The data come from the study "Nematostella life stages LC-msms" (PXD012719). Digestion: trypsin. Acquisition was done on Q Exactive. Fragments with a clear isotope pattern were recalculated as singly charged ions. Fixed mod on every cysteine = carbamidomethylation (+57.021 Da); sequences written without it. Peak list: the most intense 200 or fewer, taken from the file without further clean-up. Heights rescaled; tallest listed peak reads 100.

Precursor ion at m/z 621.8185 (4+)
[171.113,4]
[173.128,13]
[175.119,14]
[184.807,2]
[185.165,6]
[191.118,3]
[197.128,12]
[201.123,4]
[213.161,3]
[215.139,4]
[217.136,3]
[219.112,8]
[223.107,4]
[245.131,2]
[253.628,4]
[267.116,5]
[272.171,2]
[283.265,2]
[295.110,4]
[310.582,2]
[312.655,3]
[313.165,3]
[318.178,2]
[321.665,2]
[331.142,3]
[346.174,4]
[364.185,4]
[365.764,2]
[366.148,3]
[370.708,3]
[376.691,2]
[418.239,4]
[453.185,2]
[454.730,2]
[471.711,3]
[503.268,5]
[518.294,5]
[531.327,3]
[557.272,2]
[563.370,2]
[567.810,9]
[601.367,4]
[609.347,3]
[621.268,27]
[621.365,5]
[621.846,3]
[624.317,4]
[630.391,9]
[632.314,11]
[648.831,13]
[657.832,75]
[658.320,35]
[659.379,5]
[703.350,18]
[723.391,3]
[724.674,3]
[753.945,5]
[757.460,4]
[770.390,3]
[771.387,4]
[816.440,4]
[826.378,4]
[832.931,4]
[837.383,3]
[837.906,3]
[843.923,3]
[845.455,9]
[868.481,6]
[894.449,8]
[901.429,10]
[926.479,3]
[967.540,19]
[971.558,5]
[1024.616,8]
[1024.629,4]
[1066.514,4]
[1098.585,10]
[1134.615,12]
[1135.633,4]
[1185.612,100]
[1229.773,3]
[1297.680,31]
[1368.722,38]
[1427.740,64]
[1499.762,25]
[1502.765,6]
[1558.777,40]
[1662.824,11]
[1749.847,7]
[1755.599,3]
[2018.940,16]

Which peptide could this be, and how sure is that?
GVPVICATQMLESMVQNPRPTR
Posterior probability: 0.99

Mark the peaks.
175.119 [y1] | 185.165 [internal VI-28] | 197.128 [internal VP] | 213.161 [internal VI] | 217.136 [internal ML-28] | 245.131 [internal ML] | 370.708 [y6^2] | 609.347 [y5-17] | 648.831 [y11-18^2] | 657.832 [y11^2] | 723.391 [y6-17] | 771.387 [y13-17^2] | 843.923 [y14^2] | 868.481 [y7] | 894.449 [y15^2] | 926.479 [b9] | 967.540 [y8] | 1066.514 [y18^2] | 1098.585 [y9] | 1185.612 [y10] | 1427.740 [y12] | 1558.777 [y13] | 2018.940 [y17]

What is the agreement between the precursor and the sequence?
The calculated m/z equals 621.8185; accordingly, the error equals +0.1 ppm.

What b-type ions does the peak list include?
b9.